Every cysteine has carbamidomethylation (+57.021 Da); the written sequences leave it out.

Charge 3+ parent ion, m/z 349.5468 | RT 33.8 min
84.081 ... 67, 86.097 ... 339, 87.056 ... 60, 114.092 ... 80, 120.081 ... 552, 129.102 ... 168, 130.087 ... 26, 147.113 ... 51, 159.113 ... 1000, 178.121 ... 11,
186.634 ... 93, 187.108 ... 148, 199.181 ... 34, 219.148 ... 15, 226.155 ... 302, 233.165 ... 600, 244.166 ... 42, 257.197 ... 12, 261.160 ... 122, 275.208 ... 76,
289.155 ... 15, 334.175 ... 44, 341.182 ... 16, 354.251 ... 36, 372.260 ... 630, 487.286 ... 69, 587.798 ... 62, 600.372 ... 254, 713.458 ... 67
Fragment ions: [(84.081, "imm K-NH3"), (86.097, "imm L/I"), (120.081, "imm F"), (129.102, "y1-H2O"), (130.087, "y1-NH3"), (147.113, "y1"), (159.113, "a2"), (178.121, "y3-NH3++"), (186.634, "y3++"), (187.108, "b2"), (226.155, "internal PK"), (233.165, "internal FI-CO"), (257.197, "y2-H2O"), (261.160, "internal FI"), (275.208, "y2"), (334.175, "b3"), (341.182, "internal DPK"), (354.251, "y3-H2O"), (372.260, "y3"), (487.286, "y4"), (600.372, "y5"), (713.458, "y6")]
Likeliest peptide: SVFIIDPKK (prob. 99%)
Elemental formula: C50H83N11O13; Error: +1.3 ppm; Explained intensity: 94%; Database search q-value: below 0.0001

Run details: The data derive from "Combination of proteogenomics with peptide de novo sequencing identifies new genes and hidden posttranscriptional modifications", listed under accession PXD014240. Sample: Sordaria macrospora. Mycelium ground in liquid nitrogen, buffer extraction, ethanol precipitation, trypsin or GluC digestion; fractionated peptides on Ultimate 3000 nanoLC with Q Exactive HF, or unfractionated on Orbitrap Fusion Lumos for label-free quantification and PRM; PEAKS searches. The sample: strain: R19027 (wild type); genotype: wild type; genome: PRJNA391581; material: mycelium; time: 7 days; medium: BMM liquid medium; method: trypsin digestion, pH 8. The protein sample was treated with trypsin for digestion.